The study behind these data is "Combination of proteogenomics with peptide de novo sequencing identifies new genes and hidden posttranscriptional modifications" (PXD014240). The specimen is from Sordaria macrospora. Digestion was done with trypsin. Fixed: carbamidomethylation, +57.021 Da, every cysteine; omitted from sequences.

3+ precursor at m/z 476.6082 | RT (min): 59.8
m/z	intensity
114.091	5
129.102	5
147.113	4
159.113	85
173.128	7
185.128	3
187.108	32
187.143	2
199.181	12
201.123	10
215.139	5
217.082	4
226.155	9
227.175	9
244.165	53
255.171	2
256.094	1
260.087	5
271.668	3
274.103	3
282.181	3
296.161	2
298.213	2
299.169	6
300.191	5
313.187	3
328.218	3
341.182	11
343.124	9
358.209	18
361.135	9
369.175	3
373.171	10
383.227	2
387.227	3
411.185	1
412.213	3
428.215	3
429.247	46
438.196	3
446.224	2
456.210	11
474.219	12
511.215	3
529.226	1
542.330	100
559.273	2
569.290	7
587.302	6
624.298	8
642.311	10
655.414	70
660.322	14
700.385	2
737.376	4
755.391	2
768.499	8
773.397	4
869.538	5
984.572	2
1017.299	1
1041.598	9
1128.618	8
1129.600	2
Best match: SVLSGDTLILANPK (prob. 99%)
Mods: none; Matched intensity: 86%; Backbone bonds with an ion: 12 of 13; Order not shown by the fragments: S1-V2
Fragment ions:
m/z 129.102: y1-H2O
m/z 147.113: y1
m/z 159.113: a2
m/z 173.128: int. LS-CO
m/z 185.128: int. LA
m/z 187.108: b2
m/z 187.143: int. TL-CO
m/z 199.181: int. LI-CO
m/z 201.123: int. LS
m/z 215.139: int. TL
m/z 217.082: int. DT
m/z 226.155: y2-H2O
m/z 227.175: int. LI
m/z 244.165: y2
m/z 256.094: int. GDT-H2O
m/z 260.087: int. SGD
m/z 271.668: y5^2+
m/z 274.103: int. GDT
m/z 282.181: b3-H2O
m/z 298.213: int. ILA
m/z 299.169: int. LAN
m/z 300.191: b3
m/z 341.182: y3-NH3
m/z 358.209: y3
m/z 361.135: int. SGDT
m/z 373.171: int. LSGD
m/z 387.227: b4
m/z 429.247: y4
m/z 542.330: y5
m/z 559.273: b6
m/z 642.311: b7-H2O
m/z 655.414: y6
m/z 660.322: b7
m/z 755.391: b8-H2O
m/z 768.499: y7
m/z 773.397: b8
m/z 869.538: y8
m/z 984.572: y9
m/z 1041.598: y10
m/z 1128.618: y11